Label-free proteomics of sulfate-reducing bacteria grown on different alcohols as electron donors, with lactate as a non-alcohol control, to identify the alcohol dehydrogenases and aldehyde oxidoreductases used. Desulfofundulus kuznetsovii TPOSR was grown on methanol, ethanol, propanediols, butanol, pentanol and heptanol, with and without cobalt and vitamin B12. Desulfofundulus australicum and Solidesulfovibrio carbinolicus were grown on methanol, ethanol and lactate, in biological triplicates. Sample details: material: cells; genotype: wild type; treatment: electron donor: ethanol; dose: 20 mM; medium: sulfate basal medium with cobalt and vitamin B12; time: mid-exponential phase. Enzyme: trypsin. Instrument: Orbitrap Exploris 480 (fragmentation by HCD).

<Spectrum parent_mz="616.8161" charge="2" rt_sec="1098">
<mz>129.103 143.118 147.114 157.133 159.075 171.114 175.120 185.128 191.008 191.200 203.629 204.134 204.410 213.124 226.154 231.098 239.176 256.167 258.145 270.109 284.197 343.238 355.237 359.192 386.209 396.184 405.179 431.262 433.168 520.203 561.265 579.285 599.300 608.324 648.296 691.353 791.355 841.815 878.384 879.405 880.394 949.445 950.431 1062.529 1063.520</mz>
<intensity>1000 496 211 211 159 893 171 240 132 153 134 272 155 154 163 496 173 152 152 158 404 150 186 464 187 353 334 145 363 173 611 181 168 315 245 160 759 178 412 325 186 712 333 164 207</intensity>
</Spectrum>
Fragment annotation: 143.118 = a2; 157.133 = internal AI-CO; 171.114 = b2; 185.128 = internal AI; 231.098 = y2; 256.167 = internal AIA; 270.109 = internal PDG; 284.197 = b3; 355.237 = b4; 359.192 = y3; 396.184 = y7++; 561.265 = y5-H2O; 579.285 = y5; 791.355 = y7; 878.384 = y8; 949.445 = y9; 1062.529 = y10
What it could be:
1. VAIASPDGYKPD [99%]
Formula: C55H85N13O19
Theoretical neutral mass: 1231.6085 Da
Error: +7.4 ppm
Intensity explained: 51%
Cleavages seen: 7 of 11
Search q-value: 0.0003
From protein: Ornithine carbamoyltransferase (argF, A0A4P6HMU3)
Residues: 174-185
Measured neutral mass: 1231.618 Da
Order not shown by the fragments: V1-A2, P6-D7, G8-Y9, P11-D12